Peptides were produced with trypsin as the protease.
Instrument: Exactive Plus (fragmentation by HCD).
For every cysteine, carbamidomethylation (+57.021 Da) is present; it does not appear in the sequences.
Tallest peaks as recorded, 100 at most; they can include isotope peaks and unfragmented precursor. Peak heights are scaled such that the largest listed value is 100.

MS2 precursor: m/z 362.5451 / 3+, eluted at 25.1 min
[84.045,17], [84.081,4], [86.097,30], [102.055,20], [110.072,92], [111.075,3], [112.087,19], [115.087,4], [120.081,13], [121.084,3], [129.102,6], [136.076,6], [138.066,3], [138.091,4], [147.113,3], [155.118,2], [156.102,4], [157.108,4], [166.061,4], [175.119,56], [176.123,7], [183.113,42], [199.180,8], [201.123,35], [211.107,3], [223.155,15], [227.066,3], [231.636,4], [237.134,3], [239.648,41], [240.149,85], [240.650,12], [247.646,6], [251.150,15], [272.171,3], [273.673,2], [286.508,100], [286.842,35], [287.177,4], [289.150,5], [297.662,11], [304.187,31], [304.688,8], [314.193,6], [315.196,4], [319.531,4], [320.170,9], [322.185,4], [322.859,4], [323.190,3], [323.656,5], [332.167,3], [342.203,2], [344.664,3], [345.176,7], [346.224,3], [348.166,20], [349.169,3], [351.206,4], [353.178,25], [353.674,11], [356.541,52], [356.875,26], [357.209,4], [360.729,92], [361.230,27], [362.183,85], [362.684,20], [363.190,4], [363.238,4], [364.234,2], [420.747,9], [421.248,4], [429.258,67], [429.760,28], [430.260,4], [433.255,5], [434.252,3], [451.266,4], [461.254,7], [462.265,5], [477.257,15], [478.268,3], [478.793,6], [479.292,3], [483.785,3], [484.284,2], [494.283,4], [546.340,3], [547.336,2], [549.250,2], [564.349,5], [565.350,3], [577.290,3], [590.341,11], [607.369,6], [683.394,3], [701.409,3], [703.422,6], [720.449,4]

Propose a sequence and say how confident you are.
EVHLIYRR
Match confidence: confident, 99%
Alternatives: none

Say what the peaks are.
84.045 -> Imm-E-H2O; 86.097 -> Imm-L/I; 102.055 -> a1; 110.072 -> Imm-H; 111.075 -> Imm-H isotope; 112.087 -> Imm-R-NH3; 136.076 -> Imm-Y; 157.108 -> y1-H2O; 175.119 -> y1; 176.123 -> y1 isotope; 201.123 -> a2; 211.107 -> b2-H2O; 223.155 -> internal HL-CO; 237.134 -> internal VH; 247.646 -> y3 2+; 251.150 -> internal HL; 286.508 -> y6 3+; 286.842 -> y6 3+ isotope; 287.177 -> y6 3+ 2nd isotope; 304.187 -> y4 2+; 304.688 -> y4 2+ isotope; 314.193 -> y2-NH3; 319.531 -> y7 3+; 320.170 -> internal YR; 348.166 -> b3-H2O; 349.169 -> b3-H2O isotope; 356.541 -> prec-H2O 3+; 356.875 -> prec-H2O 3+ isotope; 357.209 -> prec-H2O 3+ 2nd isotope; 360.729 -> y5 2+; 361.230 -> y5 2+ isotope; 364.234 -> internal HLI; 420.747 -> y6-NH3 2+; 421.248 -> y6-NH3 2+ isotope; 429.258 -> y6 2+; 429.760 -> y6 2+ isotope; 430.260 -> y6 2+ 2nd isotope; 433.255 -> internal IYR; 461.254 -> b4-H2O; 477.257 -> y3-NH3; 478.793 -> y7 2+; 479.292 -> y7 2+ isotope; 494.283 -> y3; 546.340 -> internal LIYR; 590.341 -> y4-NH3; 607.369 -> y4; 703.422 -> y5-NH3; 720.449 -> y5